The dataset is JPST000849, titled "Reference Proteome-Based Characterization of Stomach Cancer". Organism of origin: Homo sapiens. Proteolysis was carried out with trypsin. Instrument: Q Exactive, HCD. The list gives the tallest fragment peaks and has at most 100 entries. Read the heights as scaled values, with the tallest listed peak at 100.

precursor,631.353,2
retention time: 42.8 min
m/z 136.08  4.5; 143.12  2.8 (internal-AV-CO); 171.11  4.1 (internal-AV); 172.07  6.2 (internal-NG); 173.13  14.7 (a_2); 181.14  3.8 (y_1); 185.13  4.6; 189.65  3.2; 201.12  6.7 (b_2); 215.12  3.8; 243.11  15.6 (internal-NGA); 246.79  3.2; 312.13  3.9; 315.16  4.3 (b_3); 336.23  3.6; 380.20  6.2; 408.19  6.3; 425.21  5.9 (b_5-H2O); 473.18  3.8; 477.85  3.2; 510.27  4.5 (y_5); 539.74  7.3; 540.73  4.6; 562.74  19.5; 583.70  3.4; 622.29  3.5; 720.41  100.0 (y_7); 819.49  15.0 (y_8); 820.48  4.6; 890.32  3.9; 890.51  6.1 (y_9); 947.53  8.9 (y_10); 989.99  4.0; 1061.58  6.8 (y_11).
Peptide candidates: {"SLNGAVPLGSNAR(+6)": 0.99}
Elemental formula: C46[13C]6H90N18O18
Calculated monoisotopic mass: 1260.6882 Da
Intensity explained: 68%
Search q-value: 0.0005
Source protein: Activity-dependent neuroprotector homeobox protein (ADNP, Q9H2P0)
Protein's organism: Homo sapiens
Measured neutral mass: 1260.691 Da